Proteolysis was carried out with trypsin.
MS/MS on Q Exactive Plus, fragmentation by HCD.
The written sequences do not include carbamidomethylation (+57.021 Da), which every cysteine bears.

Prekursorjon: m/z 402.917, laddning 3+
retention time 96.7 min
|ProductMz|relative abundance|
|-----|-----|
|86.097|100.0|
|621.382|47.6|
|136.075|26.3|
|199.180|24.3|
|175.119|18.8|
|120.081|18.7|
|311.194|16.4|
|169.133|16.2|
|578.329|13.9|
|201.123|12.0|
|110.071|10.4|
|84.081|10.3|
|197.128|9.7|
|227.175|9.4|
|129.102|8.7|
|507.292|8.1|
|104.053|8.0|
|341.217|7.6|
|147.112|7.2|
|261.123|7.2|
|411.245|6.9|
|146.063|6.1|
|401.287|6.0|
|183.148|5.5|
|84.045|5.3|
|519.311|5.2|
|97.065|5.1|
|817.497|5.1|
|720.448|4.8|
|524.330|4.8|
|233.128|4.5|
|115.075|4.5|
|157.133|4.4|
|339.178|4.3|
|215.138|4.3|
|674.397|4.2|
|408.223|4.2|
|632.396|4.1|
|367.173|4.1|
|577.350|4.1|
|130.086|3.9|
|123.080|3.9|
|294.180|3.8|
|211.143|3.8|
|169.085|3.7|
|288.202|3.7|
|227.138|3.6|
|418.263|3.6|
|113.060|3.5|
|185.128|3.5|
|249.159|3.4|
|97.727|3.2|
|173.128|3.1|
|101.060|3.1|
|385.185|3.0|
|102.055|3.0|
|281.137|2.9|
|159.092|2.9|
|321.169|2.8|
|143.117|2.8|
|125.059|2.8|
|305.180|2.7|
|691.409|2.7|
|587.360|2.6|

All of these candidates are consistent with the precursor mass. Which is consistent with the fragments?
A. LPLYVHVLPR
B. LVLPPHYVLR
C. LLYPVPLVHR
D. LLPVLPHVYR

Answer: C (LLYPVPLVHR). Matches (b and y ions) = 5 for A, 2 for B, 8 for C and 2 for D.

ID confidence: 0.99
Ions assigned: 86.097 -> imm. L/I | 110.071 -> imm. H | 136.075 -> imm. Y | 169.133 -> int. PV-CO | 175.119 -> y1 | 183.148 -> int. PL-CO | 197.128 -> int. PV | 199.180 -> a2 | 211.143 -> int. PL | 227.175 -> b2 | 233.128 -> int. YP-CO | 261.123 -> int. YP | 294.180 -> int. PVP | 311.194 -> y5^2+ | 411.245 -> y3 | 524.330 -> y4 | 621.382 -> y5 | 720.448 -> y6 | 817.497 -> y7